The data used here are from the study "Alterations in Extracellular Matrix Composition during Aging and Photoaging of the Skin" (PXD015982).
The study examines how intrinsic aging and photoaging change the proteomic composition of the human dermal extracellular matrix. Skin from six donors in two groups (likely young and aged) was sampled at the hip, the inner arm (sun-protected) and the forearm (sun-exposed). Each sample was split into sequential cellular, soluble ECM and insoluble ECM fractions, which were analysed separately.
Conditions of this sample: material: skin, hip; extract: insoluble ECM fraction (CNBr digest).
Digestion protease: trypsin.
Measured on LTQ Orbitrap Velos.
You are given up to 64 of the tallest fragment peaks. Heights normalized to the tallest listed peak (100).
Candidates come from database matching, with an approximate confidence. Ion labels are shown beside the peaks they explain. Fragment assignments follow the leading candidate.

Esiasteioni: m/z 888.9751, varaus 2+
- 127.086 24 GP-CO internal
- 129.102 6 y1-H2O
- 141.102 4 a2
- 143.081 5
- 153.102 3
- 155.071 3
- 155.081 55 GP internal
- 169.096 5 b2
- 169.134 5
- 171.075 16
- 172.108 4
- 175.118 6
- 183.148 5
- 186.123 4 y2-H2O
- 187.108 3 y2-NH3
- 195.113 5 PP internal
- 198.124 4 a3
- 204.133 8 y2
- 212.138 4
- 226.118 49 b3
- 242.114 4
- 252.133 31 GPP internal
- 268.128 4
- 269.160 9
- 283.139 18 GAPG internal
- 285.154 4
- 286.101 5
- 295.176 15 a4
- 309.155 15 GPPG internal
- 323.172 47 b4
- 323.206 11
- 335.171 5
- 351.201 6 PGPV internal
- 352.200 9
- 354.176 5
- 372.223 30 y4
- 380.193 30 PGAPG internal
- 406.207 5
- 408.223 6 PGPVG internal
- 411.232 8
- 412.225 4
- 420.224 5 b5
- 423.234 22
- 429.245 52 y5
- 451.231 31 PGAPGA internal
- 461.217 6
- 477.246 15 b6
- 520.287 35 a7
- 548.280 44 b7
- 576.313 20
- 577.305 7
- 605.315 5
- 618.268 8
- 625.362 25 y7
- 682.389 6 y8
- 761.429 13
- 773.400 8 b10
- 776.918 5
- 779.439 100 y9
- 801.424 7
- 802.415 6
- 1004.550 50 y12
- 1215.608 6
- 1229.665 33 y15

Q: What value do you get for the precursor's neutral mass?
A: The calculation (m/z − 1.00728) × 2 returns 1775.936 Da.

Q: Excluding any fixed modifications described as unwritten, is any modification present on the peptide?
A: Nope.

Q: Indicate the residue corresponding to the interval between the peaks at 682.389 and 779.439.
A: The match is proline (P): gap 97.050, residue mass 97.053.

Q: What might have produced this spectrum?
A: PAGPPGAPGAPGAPGPVGPAGK
Confidence in the match: 99%

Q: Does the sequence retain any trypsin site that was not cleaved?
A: Zero missed sites.

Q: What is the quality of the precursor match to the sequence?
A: The deviation from the calculated m/z of 888.9732 is +2.1 ppm.